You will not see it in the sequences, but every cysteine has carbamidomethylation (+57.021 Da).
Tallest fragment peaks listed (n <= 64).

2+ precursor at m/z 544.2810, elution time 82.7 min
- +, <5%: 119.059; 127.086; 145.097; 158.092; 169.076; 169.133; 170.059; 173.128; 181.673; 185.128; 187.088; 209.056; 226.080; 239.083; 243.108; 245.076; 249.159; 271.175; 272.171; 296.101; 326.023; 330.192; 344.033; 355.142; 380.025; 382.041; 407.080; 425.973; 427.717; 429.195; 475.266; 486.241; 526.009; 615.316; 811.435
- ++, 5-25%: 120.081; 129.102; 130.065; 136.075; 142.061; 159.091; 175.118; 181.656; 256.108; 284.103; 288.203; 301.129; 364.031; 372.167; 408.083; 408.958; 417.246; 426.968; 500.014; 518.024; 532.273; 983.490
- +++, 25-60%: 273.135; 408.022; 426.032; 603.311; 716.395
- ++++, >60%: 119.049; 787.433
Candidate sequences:
#1 NWALADEIR (confidence 0.99)
PTMs: none
Chemical formula: C48H74N14O15
Monoisotopic mass: 1086.5458 Da
Error: +1.5 ppm
Share of listed intensity explained: 44%
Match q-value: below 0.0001
Protein match: Cysteine--tRNA ligase (cysS, P9WFW1)
Marked peaks: 175.118: y1 | 288.203: y2 | 417.246: y3 | 532.273: y4 | 603.311: y5 | 716.395: y6 | 787.433: y7 | 301.129: b2 | 372.167: b3 | 158.092: y1-NH3 | 271.175: y2-NH3 | 284.103: b2-NH3 | 355.142: b3-NH3 | 273.135: a2 | 185.128: internal AL | 245.076: internal DE | 159.091: imm W

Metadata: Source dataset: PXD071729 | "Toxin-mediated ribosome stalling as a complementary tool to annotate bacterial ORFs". The origin of the sample is Mycobacterium tuberculosis H37Rv. Cleaved with trypsin. Instrument | Orbitrap Eclipse.